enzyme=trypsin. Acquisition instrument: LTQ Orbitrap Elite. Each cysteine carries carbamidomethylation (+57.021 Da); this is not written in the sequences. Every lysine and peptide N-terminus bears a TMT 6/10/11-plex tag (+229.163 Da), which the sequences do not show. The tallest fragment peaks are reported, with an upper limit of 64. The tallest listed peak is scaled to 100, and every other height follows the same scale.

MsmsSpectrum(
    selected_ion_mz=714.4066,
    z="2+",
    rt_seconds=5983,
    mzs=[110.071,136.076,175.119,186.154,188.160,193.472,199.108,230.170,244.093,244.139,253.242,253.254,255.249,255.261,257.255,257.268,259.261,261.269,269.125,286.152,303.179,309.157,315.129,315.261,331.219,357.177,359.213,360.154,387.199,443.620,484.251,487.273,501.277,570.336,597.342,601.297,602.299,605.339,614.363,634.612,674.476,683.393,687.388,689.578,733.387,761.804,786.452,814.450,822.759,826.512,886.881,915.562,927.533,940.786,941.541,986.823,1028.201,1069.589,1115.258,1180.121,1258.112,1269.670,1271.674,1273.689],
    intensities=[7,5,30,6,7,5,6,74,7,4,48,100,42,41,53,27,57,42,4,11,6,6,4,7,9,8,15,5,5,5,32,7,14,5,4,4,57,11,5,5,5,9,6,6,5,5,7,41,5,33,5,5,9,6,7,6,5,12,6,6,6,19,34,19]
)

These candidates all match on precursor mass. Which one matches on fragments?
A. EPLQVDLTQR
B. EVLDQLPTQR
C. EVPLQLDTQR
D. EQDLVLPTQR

The peptide is EQDLVLPTQR (D).

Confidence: firm, 99%
What each peak is:
* 230.170 = tag ion
* 602.299 = b3
* 814.450 = b5
* 826.512 = y7
* 484.251 = y4-NH3
* 175.119 = y1
* 359.213 = b1
* 501.277 = y4
* 1069.589 = y9
* 286.152 = y2-NH3
* 927.533 = b6
* 331.219 = a1
* 357.177 = internal-QDL
* 487.273 = b2
* 786.452 = a5
* 941.541 = y8
* 303.179 = y2
* 614.363 = y5
* 387.199 = y3-NH3
* 597.342 = y5-NH3